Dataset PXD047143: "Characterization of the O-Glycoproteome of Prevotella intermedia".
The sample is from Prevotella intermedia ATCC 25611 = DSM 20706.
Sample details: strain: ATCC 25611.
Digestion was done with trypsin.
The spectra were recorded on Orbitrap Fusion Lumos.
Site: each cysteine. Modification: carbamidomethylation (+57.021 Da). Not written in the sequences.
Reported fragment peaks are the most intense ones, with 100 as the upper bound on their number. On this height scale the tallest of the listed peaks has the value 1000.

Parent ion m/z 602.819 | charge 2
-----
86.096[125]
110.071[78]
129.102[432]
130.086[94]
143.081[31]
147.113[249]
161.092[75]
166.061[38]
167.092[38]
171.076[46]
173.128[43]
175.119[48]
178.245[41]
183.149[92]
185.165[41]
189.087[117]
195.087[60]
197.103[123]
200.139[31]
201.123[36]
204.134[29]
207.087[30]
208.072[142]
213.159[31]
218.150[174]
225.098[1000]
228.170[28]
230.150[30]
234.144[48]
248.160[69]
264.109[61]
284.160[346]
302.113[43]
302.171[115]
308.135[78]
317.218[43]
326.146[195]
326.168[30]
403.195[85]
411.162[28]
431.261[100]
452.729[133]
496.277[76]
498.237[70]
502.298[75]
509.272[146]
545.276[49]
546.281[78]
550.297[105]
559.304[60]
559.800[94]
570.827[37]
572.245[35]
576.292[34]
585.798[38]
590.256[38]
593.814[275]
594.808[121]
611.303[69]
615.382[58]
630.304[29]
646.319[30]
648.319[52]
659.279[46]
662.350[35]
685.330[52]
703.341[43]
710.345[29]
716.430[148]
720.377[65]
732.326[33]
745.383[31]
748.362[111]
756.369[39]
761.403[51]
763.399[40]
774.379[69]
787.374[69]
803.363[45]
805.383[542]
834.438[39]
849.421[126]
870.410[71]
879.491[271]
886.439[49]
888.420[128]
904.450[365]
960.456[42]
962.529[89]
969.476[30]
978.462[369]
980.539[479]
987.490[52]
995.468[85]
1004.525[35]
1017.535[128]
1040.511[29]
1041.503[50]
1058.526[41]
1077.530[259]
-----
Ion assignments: 86.10 imm. L/I | 110.07 imm. H | 129.10 y1-H2O | 130.09 y1-NH3 | 147.11 y1 | 197.10 a2 | 200.14 y2-H2O | 201.12 y2-NH3 | 207.09 b2-H2O | 218.15 y2 | 225.10 b2 | 308.14 b3-H2O | 317.22 y3 | 326.15 b3 | 431.26 y4 | 502.30 y5 | 550.30 y10-H2O++ | 559.30 y10++ | 572.25 b5-H2O | 590.26 b5 | 593.81 parent-H2O++ | 615.38 y6 | 685.33 b6-H2O | 703.34 b6 | 716.43 y7 | 756.37 b7-H2O | 774.38 b7 | 870.41 b8-H2O | 879.49 y8 | 888.42 b8 | 962.53 y9-H2O | 969.48 b9-H2O | 980.54 y9 | 987.49 b9 | 1040.51 b10-H2O | 1041.50 b10-NH3 | 1058.53 b10
Candidates, best first:
1) SHTYTLANVAK: 99%
Formula: C53H85N15O17 | Theoretical neutral mass: 1203.6248 Da | Bond coverage: 10 of 10 | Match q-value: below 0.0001 | Measured neutral mass: 1203.623 Da | Stretches of unproven order: none
Likely also present: STLVGHDTFTK (2+), giving 189.09 b2 | 248.16 y2 | 302.17 b3 | 496.28 y4 | 611.30 y5 | 710.35 b7 | 748.36 y6 | 805.38 y7 | 904.45 y8 | 1017.54 y9